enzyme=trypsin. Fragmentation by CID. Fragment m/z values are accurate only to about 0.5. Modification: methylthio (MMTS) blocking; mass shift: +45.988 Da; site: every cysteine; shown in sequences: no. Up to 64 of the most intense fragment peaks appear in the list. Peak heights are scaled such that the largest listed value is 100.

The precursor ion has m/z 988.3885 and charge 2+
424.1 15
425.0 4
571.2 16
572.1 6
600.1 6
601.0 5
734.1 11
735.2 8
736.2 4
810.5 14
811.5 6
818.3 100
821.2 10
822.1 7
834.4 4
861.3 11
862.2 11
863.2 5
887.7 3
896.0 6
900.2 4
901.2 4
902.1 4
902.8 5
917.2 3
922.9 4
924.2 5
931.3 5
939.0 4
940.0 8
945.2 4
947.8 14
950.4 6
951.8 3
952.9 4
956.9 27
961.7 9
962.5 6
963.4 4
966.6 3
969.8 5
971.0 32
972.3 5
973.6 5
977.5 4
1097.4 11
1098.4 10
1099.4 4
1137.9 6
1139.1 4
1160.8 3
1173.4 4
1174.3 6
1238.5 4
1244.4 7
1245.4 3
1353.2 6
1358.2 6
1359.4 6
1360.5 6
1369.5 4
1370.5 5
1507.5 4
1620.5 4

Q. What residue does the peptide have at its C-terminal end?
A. That is lysine (K).

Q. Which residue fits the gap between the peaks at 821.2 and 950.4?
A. Observed 129.2, residue mass 129.0, matched to glutamate (E).

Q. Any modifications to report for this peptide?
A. Yes, namely oxidation on M6 and oxidation on M9.

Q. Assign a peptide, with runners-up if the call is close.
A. EGGLNM(ox)NFM(ox)ESYFCQK
Certainty: 0.99
Competing matches: nothing close

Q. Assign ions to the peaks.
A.
ion	m/z
y_3	424.1
y_4	571.2
y_5	734.1
y_6	821.2
y_7	950.4
y_8	1097.4
y_9	1244.4
y_12++	810.5
b_6-H2O	600.1
b_8-H2O	861.3
b_8-NH3	862.2
y_3 M+1	425.0
y_4 M+1	572.1
y_6 M+1	822.1
b_8-NH3 M+1	863.2
y_9 M+1	1245.4

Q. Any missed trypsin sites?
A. Missed cleavages: none.

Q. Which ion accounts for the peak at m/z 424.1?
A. m/z 424.1 is labelled y_3, which refers to the last 3 residues (CQK), charge 1+.

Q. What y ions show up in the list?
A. y3, y4, y5, y6, y7, y8, y9 and y12.

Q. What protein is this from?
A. Desmoglein-1 (DSG1, Q02413, Homo sapiens), residues 686 to 701.